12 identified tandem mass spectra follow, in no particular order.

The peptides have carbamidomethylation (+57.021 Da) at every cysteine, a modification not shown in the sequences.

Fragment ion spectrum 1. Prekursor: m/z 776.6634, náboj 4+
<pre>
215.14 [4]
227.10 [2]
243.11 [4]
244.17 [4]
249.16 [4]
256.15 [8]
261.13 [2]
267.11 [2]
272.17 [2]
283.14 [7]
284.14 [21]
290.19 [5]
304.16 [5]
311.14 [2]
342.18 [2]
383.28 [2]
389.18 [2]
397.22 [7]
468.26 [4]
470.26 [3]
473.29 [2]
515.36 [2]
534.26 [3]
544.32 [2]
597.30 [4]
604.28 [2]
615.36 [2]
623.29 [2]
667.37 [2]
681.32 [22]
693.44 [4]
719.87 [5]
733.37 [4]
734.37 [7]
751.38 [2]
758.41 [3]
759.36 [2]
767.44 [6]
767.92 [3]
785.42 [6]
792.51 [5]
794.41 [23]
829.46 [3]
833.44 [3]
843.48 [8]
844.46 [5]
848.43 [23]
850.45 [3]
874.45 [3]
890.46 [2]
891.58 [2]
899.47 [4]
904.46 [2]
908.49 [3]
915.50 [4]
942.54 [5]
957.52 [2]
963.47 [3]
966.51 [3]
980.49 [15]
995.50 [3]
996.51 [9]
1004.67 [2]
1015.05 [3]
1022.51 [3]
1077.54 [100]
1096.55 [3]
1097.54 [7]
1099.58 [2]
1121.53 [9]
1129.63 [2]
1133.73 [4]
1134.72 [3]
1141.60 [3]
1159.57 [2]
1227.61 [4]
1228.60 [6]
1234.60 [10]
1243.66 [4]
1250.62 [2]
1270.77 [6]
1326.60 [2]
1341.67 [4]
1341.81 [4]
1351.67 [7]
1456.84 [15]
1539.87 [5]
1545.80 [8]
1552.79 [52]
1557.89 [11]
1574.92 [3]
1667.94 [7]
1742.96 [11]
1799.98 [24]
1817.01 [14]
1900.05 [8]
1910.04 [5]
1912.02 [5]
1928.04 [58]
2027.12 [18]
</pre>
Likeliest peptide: LLRPGGVVVIEHADTQGGQVPWIFTEER
Chance of being right: 0.99
Other possibilities: -
Precursor mass error: -0.2 ppm
Cleavages seen: 19 of 27
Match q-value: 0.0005
Precursor neutral mass: 3102.624 Da
Labelled peaks: {"243.11": "int QGG", "256.15": "int PW-CO", "267.11": "int EH", "284.14": "int PW", "304.16": "y2", "383.28": "b3", "397.22": "int PWI", "534.26": "y4", "681.32": "y5", "693.44": "b7", "792.51": "b8", "794.41": "y6", "843.48": "b16 2+", "891.58": "b9", "963.47": "y7-NH3", "980.49": "y7", "1004.67": "b10", "1077.54": "y8", "1159.57": "y9-NH3", "1270.77": "b12", "1341.81": "b13", "1456.84": "b14", "1539.87": "b15-H2O", "1557.89": "b15", "1667.94": "b16-H2O", "1742.96": "b17", "1799.98": "b18", "1900.05": "a19", "1910.04": "b19-H2O", "1928.04": "b19", "2027.12": "b20"}

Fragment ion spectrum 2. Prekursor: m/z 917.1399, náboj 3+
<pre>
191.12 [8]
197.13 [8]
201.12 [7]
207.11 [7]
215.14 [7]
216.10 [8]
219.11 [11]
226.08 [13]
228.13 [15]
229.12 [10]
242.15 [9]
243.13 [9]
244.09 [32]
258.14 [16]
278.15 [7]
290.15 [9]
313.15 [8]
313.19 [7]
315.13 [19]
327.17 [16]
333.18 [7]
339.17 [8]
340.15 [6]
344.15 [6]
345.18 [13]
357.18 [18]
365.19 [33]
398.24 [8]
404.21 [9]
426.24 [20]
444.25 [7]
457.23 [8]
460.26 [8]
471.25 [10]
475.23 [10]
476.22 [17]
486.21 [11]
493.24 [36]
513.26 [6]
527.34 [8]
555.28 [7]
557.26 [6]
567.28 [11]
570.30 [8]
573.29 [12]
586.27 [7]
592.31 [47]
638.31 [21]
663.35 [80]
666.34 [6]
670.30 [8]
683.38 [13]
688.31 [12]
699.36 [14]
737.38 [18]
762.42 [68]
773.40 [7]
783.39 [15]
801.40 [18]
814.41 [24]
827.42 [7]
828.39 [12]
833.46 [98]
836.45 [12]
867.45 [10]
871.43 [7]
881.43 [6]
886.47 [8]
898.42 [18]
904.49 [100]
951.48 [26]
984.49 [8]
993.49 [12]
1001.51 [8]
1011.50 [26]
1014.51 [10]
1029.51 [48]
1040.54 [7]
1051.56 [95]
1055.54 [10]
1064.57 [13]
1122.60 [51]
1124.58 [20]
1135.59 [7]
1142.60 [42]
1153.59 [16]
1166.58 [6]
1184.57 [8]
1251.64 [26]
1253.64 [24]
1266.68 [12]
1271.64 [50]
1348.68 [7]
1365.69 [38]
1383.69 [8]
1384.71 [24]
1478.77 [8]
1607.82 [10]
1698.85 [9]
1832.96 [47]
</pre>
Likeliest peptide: SGLSVEDLDLIEINEAFAAVAVQSMK
Chance of being right: 0.99
Other possibilities: -
Precursor mass error: +3.2 ppm
Cleavages seen: 21 of 25
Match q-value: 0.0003
Precursor neutral mass: 2748.398 Da
Labelled peaks: {"191.12": "int AF-CO", "201.12": "int LS", "215.14": "int IE-CO", "216.10": "int QS", "219.11": "int AF", "226.08": "int NE-H2O", "228.13": "int IN", "229.12": "int VE", "242.15": "int AAV", "243.13": "int IE", "244.09": "int NE", "258.14": "b3", "278.15": "y2", "290.15": "int AFA", "313.19": "int AAVA", "315.13": "int NEA", "327.17": "b4-H2O", "339.17": "int EIN-H2O", "344.15": "int VED", "345.18": "b4", "357.18": "int EIN", "365.19": "y3", "398.24": "int VAVQ", "426.24": "b5-H2O", "444.25": "b5", "457.23": "int VEDL", "471.25": "int DLIE", "475.23": "y4-H2O", "476.22": "y4-NH3", "493.24": "y4", "555.28": "b6-H2O", "573.29": "b6", "592.31": "y5", "663.35": "y6", "670.30": "b7-H2O", "688.31": "b7", "762.42": "y7", "783.39": "b8-H2O", "801.40": "b8", "833.46": "y8", "898.42": "b9-H2O", "904.49": "y9", "1001.51": "a10", "1011.50": "b10-H2O", "1029.51": "b10", "1051.56": "y10", "1122.60": "y11", "1124.58": "b11-H2O", "1142.60": "b11", "1153.59": "y21 2+", "1251.64": "y12", "1253.64": "b12-H2O", "1271.64": "b12", "1365.69": "y13", "1384.71": "b13", "1478.77": "y14", "1607.82": "y15", "1698.85": "b16"}

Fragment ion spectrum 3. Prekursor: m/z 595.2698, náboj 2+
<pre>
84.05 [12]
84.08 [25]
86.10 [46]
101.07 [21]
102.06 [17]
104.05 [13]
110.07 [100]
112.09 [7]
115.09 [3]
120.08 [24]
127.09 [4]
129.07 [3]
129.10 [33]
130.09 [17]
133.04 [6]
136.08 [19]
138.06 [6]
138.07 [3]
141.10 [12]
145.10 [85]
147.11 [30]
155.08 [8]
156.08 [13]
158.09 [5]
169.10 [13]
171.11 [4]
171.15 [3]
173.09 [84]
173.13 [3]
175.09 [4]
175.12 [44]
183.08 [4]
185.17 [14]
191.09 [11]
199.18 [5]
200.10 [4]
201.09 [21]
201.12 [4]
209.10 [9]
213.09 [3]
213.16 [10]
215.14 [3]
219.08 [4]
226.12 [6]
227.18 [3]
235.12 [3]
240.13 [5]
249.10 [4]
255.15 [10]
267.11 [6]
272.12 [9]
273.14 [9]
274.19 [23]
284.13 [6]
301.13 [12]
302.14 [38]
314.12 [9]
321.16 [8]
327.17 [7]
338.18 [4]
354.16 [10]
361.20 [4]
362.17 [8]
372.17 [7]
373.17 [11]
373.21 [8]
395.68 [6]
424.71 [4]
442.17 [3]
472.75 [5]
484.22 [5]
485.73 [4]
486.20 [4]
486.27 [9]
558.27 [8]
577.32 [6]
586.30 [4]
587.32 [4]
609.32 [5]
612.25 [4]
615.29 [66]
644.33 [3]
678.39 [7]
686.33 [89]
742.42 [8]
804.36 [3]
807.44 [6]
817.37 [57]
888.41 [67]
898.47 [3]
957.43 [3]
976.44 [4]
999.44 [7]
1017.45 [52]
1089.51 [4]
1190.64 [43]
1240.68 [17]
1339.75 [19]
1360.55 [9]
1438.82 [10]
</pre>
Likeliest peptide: TAEAMAGGYYR
Chance of being right: 0.99
Other possibilities: -
Precursor mass error: +1.4 ppm
Cleavages seen: 8 of 10
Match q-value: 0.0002
Precursor neutral mass: 1188.525 Da
Labelled peaks: {"84.05": "imm(E-H2O)", "101.07": "int AG-CO", "102.06": "imm(E)", "104.05": "imm(M)", "112.09": "imm(R-NH3)", "129.07": "int AG", "136.08": "imm(Y)", "145.10": "a2", "155.08": "b2-H2O", "158.09": "y1-NH3", "173.09": "b2", "175.12": "y1", "183.08": "int AE-H2O", "201.09": "int AE", "272.12": "int AEA", "284.13": "b3-H2O", "302.14": "b3", "321.16": "y2-NH3", "338.18": "y2", "484.22": "y3-NH3", "486.20": "b5-H2O", "558.27": "y4", "615.29": "y5", "686.33": "y6", "817.37": "y7", "888.41": "y8", "999.44": "y9-H2O", "1017.45": "y9"}

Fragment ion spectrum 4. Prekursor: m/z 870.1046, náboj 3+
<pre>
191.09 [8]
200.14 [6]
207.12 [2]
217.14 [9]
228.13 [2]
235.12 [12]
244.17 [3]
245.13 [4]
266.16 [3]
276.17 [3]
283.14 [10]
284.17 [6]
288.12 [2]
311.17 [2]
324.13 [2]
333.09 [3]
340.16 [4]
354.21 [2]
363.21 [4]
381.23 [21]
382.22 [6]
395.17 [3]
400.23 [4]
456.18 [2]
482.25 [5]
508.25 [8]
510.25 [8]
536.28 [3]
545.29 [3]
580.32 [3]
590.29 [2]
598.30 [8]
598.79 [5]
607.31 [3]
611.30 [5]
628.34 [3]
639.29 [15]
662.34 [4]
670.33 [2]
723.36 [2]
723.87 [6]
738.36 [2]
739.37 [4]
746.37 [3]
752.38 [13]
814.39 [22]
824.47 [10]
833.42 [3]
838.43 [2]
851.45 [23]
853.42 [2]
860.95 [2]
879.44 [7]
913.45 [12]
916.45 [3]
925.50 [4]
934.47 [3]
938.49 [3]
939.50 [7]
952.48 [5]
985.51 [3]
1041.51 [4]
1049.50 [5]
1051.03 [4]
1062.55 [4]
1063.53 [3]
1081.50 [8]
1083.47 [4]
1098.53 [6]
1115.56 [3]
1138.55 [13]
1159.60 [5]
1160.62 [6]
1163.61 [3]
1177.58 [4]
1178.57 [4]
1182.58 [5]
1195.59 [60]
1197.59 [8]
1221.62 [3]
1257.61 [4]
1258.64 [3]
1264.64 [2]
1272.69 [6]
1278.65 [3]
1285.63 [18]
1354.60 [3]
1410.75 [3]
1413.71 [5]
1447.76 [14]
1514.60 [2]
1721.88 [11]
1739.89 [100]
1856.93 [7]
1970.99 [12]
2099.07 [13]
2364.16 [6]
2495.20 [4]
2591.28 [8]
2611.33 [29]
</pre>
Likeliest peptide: LMAGHELVTEGFKPGQVGSSAMPHK
Chance of being right: 0.99
Other possibilities: -
Precursor mass error: -0.7 ppm
Cleavages seen: 17 of 24
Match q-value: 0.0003
Precursor neutral mass: 2607.292 Da
Labelled peaks: {"200.14": "int QV-CO", "207.12": "int PH-CO", "217.14": "a2", "228.13": "int QV", "235.12": "int PH", "245.13": "b2", "266.16": "y2-H2O", "276.17": "int FK", "283.14": "int PGQ", "284.17": "y2", "288.12": "int TEG", "324.13": "int GHE", "363.21": "y3-H2O", "381.23": "y3", "395.17": "int AGHE", "510.25": "b5", "598.30": "y12 2+", "639.29": "b6", "662.34": "y13 2+", "670.33": "y6", "739.37": "y7-H2O", "752.38": "b7", "814.39": "y8", "833.42": "b8-H2O", "851.45": "b8", "879.44": "y17 2+", "913.45": "y9", "934.47": "b9-H2O", "952.48": "b9", "985.51": "y19 2+", "1041.51": "y10", "1063.53": "b10-H2O", "1081.50": "y11-NH3", "1098.53": "y11", "1138.55": "b11", "1177.58": "y12-H2O", "1178.57": "y12-NH3", "1182.58": "y23 2+", "1195.59": "y12", "1285.63": "b12", "1413.71": "b13", "1856.93": "y18", "2099.07": "y20", "2364.16": "y23", "2495.20": "y24"}

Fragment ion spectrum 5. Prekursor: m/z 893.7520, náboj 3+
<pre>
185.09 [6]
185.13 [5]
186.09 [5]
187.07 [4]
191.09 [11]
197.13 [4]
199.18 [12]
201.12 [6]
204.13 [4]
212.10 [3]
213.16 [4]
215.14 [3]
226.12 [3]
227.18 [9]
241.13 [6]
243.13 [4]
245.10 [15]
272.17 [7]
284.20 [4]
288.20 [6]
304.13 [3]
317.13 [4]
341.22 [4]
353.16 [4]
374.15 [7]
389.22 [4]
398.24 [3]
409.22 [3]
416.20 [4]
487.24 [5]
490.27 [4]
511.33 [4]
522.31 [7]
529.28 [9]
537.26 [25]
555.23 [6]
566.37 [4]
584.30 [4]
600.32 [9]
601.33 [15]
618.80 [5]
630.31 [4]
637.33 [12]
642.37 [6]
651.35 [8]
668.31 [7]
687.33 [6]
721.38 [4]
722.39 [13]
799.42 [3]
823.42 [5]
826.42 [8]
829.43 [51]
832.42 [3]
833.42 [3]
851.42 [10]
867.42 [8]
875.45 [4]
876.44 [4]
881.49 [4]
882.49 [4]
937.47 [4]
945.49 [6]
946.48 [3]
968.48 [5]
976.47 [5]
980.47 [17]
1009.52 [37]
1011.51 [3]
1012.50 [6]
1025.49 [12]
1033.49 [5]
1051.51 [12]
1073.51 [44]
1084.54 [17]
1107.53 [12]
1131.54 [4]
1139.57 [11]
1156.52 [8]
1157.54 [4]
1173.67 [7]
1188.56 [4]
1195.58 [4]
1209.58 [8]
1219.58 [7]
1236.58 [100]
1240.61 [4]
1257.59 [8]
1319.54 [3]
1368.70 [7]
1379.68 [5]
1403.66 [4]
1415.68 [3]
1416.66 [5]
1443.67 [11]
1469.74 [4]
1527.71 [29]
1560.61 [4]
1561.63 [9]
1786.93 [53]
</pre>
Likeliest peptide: WRDPGTLSQDTWPNGTTEDSLFR
Chance of being right: 0.90
Other possibilities: -
Precursor mass error: -0.7 ppm
Cleavages seen: 8 of 22
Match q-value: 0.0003
Precursor neutral mass: 2678.234 Da
Labelled peaks: {"522.31": "y4", "537.26": "b4-H2O", "584.30": "int PGTLSQ", "618.80": "y11 2+", "637.33": "y5", "826.42": "b7", "867.42": "y7", "968.48": "y8", "1025.49": "y9", "1219.58": "y11-NH3", "1236.58": "y11", "1257.59": "b11", "1415.68": "a12", "1443.67": "b12"}

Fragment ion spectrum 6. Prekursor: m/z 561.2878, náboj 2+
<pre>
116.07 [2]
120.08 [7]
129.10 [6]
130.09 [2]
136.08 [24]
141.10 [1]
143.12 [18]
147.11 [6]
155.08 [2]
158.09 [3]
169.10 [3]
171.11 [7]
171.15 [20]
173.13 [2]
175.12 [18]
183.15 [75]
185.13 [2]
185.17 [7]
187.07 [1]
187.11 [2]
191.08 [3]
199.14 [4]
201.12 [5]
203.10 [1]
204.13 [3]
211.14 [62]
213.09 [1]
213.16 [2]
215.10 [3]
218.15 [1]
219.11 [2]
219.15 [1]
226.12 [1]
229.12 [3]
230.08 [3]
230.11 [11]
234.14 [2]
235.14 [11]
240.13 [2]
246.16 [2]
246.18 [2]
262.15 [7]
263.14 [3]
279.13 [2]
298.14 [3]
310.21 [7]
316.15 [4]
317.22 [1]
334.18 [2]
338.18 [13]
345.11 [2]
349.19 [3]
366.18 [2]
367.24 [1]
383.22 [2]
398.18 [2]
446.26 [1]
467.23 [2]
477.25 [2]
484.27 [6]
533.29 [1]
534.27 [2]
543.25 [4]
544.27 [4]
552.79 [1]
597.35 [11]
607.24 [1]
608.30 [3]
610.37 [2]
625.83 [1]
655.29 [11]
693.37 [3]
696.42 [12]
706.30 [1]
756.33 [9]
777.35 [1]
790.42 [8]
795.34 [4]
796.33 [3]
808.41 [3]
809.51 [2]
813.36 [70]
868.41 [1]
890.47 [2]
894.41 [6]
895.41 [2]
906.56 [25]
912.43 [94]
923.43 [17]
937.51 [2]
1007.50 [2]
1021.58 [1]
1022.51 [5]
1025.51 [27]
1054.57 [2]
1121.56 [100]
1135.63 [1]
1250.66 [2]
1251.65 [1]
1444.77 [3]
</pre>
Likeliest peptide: VVDSLMQMAK
Chance of being right: 0.90
Other possibilities: -
Precursor mass error: -0.9 ppm
Cleavages seen: 7 of 9
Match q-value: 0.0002
Precursor neutral mass: 1120.561 Da
Labelled peaks: {"129.10": "y1-H2O", "130.09": "y1-NH3", "147.11": "y1", "171.15": "a2", "199.14": "b2", "201.12": "y2-NH3", "218.15": "y2", "349.19": "y3", "477.25": "y4", "608.30": "y5", "808.41": "y7", "923.43": "y8"}

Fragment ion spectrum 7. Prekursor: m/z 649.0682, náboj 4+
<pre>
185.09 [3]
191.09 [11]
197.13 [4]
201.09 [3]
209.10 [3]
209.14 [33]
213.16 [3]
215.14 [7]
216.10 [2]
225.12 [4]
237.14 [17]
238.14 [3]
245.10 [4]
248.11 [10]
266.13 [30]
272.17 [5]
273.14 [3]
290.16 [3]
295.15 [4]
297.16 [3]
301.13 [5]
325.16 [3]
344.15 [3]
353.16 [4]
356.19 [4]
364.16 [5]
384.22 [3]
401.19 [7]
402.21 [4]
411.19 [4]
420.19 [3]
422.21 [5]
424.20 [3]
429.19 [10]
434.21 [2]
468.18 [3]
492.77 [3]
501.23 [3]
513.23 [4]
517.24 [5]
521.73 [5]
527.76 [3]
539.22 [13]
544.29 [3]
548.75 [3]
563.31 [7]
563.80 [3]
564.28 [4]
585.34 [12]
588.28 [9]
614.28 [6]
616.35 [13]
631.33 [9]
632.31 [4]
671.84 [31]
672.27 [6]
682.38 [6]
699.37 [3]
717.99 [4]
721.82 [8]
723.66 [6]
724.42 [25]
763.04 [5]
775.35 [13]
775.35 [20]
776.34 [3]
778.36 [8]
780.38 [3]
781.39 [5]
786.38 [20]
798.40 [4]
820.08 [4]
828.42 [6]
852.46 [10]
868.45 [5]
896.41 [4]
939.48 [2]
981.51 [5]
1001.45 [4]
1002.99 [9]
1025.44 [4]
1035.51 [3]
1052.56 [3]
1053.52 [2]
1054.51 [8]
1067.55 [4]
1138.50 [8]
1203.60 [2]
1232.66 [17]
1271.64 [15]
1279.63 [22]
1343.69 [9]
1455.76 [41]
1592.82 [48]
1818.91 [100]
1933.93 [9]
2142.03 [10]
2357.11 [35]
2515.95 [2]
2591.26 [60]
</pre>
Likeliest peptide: HVASGHADPEHIASAERPDASVPSR
Chance of being right: 0.98
Other possibilities: -
Precursor mass error: +0.3 ppm
Cleavages seen: 12 of 24
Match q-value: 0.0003
Precursor neutral mass: 2592.244 Da
Labelled peaks: {"185.09": "int PS", "197.13": "int VP", "201.09": "int AE", "209.10": "int HA", "209.14": "a2", "216.10": "int ASG", "237.14": "b2", "266.13": "int GHA", "290.16": "b3-H2O", "295.15": "b6 2+", "353.16": "int ASGH", "364.16": "int PEH", "492.77": "y9 2+", "501.23": "b10 2+", "616.35": "y6", "671.84": "y13 2+", "775.35": "b8", "786.38": "y23 3+", "828.42": "y8", "1001.45": "b10", "1002.99": "y19 2+", "1138.50": "b11", "1271.64": "y12", "1455.76": "y14", "1592.82": "y15", "1818.91": "y17", "1933.93": "y18", "2142.03": "y20", "2357.11": "y23"}

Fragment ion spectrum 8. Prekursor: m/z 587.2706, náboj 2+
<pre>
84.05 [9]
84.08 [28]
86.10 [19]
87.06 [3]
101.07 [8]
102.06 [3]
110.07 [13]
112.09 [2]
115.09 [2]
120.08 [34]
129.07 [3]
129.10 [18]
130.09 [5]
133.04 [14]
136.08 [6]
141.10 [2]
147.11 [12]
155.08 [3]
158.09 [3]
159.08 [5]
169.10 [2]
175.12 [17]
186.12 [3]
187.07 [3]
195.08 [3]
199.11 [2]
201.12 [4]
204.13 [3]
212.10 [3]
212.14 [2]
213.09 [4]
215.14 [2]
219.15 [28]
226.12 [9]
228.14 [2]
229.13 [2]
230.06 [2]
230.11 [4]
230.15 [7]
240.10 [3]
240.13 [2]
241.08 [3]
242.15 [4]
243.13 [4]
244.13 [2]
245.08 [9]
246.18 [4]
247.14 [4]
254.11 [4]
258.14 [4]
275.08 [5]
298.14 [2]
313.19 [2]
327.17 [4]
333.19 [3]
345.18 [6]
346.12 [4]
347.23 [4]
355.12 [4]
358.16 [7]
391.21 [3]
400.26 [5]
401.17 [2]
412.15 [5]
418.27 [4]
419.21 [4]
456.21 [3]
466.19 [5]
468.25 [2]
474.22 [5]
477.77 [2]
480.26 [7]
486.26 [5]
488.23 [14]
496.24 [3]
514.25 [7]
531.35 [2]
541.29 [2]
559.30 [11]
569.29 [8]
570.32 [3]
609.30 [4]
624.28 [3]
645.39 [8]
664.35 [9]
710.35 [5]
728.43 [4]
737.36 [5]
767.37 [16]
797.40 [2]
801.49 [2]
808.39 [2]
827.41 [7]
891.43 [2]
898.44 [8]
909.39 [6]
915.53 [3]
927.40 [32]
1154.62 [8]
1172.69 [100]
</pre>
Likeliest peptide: FVCGTEFASR
Chance of being right: 0.99
Other possibilities: -
Precursor mass error: -1.5 ppm
Cleavages seen: 7 of 9
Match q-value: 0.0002
Precursor neutral mass: 1172.527 Da
Labelled peaks: {"84.05": "imm(E-H2O)", "102.06": "imm(E)", "112.09": "imm(R-NH3)", "120.08": "imm(F)", "133.04": "imm(C(cam))", "158.09": "y1-NH3", "175.12": "y1", "219.15": "a2", "229.13": "b2-H2O", "247.14": "b2", "333.19": "y3", "480.26": "y4", "609.30": "y5", "710.35": "y6", "767.37": "y7", "909.39": "y8-H2O", "927.40": "y8"}

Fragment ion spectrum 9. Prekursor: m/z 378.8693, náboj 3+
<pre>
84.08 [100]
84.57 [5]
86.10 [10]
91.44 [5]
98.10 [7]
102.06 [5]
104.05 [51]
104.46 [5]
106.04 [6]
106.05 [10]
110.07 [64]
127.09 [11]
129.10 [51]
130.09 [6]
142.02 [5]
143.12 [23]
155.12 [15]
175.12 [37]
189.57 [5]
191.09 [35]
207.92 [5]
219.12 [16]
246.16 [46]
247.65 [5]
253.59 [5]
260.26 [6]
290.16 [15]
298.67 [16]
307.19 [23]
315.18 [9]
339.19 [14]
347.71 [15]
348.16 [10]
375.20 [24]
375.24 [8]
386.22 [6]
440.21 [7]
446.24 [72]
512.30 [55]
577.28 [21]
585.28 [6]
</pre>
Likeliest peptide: KKTEAMAEAR
Chance of being right: 0.99
Other possibilities: -
Precursor mass error: -0.2 ppm
Cleavages seen: 6 of 9
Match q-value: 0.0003
Precursor neutral mass: 1133.586 Da
Labelled peaks: {"84.08": "imm(K-NH3)", "102.06": "imm(E)", "104.05": "imm(M)", "129.10": "b2 2+", "175.12": "y1", "246.16": "y2", "375.20": "y3", "446.24": "y4", "577.28": "y5"}

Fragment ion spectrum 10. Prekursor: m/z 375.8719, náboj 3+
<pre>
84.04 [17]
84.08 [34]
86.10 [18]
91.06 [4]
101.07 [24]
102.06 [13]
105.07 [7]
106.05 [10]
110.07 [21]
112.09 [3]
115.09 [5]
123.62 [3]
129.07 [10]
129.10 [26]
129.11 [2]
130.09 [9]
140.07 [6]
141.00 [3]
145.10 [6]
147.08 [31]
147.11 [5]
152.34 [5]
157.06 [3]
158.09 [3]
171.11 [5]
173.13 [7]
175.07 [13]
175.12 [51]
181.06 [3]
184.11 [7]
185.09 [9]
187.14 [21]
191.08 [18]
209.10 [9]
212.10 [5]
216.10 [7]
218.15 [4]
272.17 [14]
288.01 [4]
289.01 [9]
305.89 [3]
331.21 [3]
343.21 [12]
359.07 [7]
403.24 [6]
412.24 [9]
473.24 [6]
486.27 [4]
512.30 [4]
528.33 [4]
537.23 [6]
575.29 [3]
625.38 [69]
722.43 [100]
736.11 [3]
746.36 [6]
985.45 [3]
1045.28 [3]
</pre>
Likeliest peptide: SSQTPPQKPR
Chance of being right: 0.99
Other possibilities: -
Precursor mass error: +0.0 ppm
Cleavages seen: 7 of 9
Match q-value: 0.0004
Precursor neutral mass: 1124.594 Da
Labelled peaks: {"84.04": "imm(Q-NH3)", "84.08": "imm(K-NH3)", "101.07": "imm(Q)", "112.09": "imm(R-NH3)", "129.11": "imm(R)", "147.08": "a2", "157.06": "b2-H2O", "158.09": "y1-NH3", "175.07": "b2", "175.12": "y1", "216.10": "int SQ", "272.17": "y2", "403.24": "y7-H2O 2+", "412.24": "y7 2+", "528.33": "y4", "625.38": "y5", "722.43": "y6"}

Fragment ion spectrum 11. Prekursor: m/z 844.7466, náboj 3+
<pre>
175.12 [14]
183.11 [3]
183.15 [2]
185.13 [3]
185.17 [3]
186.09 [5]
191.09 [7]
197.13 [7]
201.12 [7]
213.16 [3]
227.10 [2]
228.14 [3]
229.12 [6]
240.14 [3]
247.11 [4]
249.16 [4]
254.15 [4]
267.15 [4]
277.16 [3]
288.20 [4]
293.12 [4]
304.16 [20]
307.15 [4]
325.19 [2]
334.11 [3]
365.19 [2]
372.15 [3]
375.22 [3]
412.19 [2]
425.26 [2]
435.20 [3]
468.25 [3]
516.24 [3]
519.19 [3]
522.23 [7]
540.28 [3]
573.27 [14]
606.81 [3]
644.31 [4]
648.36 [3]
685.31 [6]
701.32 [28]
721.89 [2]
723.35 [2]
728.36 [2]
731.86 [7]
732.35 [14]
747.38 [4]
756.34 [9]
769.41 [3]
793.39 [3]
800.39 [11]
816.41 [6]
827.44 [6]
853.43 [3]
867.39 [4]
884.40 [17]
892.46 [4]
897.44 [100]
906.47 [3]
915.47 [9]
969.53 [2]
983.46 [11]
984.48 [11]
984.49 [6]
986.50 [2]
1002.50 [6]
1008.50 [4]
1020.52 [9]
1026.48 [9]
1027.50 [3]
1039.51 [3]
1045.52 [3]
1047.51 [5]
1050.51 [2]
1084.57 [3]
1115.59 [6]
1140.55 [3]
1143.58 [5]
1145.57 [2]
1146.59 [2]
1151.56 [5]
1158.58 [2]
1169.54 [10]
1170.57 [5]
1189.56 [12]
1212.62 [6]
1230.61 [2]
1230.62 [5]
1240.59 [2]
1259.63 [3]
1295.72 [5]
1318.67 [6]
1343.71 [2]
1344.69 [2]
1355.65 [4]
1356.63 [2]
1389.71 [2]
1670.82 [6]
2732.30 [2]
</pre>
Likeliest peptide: LDPAAGKDFEVSLYEPVGAGPDER
Chance of being right: 0.99
Other possibilities: -
Precursor mass error: -0.0 ppm
Cleavages seen: 15 of 23
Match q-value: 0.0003
Precursor neutral mass: 2531.218 Da
Labelled peaks: {"175.12": "y1", "186.09": "int GAG", "197.13": "int PV", "201.12": "a2", "227.10": "int EP", "228.14": "int VGA", "229.12": "b2", "240.14": "int PAA", "249.16": "int LY-CO", "254.15": "int PVG", "277.16": "int LY", "293.12": "int YE", "304.16": "y2", "325.19": "int PVGA", "468.25": "b5", "516.24": "y4", "540.28": "int PAAGKD", "573.27": "y5", "606.81": "b12-H2O 2+", "644.31": "y6", "701.32": "y7", "800.39": "y8", "897.44": "y9", "915.47": "b9", "1008.50": "y10-H2O", "1026.48": "y10", "1143.58": "b11", "1170.57": "b23-H2O 2+", "1189.56": "y11", "1212.62": "b12-H2O", "1230.61": "b12", "1343.71": "b13"}

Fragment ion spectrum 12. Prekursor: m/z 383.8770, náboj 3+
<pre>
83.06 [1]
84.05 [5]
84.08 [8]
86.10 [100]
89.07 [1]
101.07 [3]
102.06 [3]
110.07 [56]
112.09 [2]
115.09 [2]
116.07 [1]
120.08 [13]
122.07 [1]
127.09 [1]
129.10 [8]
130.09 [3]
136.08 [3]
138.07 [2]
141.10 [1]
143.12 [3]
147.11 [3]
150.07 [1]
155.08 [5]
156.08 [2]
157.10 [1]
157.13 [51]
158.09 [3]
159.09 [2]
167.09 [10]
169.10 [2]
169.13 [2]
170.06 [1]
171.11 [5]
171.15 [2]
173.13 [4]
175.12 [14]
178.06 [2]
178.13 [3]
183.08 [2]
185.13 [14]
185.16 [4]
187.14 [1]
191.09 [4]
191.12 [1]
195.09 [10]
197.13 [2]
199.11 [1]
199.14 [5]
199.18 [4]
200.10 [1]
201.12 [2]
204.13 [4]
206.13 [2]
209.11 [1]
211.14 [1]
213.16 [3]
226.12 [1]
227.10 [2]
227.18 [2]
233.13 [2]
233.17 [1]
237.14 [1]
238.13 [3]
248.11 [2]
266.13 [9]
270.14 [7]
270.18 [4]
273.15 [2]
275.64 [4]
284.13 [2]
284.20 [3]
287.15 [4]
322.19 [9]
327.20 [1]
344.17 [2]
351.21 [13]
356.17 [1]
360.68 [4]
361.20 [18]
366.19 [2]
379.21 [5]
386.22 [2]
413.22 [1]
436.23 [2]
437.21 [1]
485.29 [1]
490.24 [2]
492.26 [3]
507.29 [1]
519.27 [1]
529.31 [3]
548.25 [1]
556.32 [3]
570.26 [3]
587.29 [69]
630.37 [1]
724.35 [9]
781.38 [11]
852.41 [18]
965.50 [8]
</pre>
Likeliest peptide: ALLAGHPEWR
Chance of being right: 0.99
Other possibilities: -
Precursor mass error: +0.1 ppm
Cleavages seen: 8 of 9
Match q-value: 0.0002
Precursor neutral mass: 1148.609 Da
Labelled peaks: {"84.05": "imm(E-H2O)", "86.10": "imm(L/I)", "102.06": "imm(E)", "110.07": "imm(H)", "112.09": "imm(R-NH3)", "157.13": "a2", "158.09": "y1-NH3", "159.09": "imm(W)", "167.09": "int GH-CO", "175.12": "y1", "185.13": "b2", "195.09": "int GH", "199.11": "int PE-CO", "199.18": "int LL-CO", "227.10": "int PE", "227.18": "int LL", "266.13": "int AGH", "344.17": "y2-NH3", "361.20": "y2", "379.21": "int LAGH", "386.22": "b8-H2O 2+", "490.24": "y3", "570.26": "y4-NH3", "587.29": "y4", "724.35": "y5", "781.38": "y6", "852.41": "y7", "965.50": "y8"}

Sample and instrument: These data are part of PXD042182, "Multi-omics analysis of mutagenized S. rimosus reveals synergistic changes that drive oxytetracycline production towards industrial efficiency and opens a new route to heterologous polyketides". The sample derives from Streptomyces rimosus subsp. rimosus. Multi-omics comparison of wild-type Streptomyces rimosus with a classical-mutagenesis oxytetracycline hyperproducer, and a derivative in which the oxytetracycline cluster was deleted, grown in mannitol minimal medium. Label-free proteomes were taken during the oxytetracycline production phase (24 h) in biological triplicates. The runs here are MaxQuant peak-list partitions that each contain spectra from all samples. The proteins underwent trypsin digestion. The instrument in this experiment was Q Exactive HF. Processing: isotope clusters collapsed and converted to charge 1; other peaks left as measured.